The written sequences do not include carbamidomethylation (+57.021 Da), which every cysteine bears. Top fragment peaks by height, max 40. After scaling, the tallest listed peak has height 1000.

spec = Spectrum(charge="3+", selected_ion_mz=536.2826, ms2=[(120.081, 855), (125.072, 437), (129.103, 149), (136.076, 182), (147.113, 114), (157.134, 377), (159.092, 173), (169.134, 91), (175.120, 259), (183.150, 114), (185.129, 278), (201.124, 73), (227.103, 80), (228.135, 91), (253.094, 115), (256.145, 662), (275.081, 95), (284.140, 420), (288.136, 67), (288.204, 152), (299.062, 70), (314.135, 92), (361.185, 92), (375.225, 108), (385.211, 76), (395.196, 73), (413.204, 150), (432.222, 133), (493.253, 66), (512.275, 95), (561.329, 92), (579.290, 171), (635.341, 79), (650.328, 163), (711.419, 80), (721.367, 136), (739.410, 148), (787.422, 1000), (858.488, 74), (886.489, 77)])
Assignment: EVRPGSLFAAFAGER
Est. probability: 0.99
Not ruled out: none found
Calculated monoisotopic mass: 1605.8263 Da
Share of listed intensity explained: 29%
From protein: UDP-N-acetylmuramoyl-tripeptide--D-alanyl-D-alanine ligase (murF1, A0ABY3Z9R9)
Residues the ladder does not order: E1-L7, G13-E14
Identified fragments: imm. F = 120.081, y_1 = 175.120, a_2 = 201.124, y_3 = 361.185, y_4 = 432.222, y_5 = 579.290, y_6 = 650.328, a_7 = 711.419, y_7 = 721.367, b_7 = 739.410, a_8 = 858.488, b_8 = 886.489

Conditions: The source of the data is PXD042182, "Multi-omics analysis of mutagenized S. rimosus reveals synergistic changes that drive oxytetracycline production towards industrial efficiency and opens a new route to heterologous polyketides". Organism(s): Streptomyces rimosus subsp. rimosus. The proteins were cleaved with trypsin. MS/MS acquired on Q Exactive HF. Fragment peaks have been charge-reduced to 1+ wherever their charge could be determined.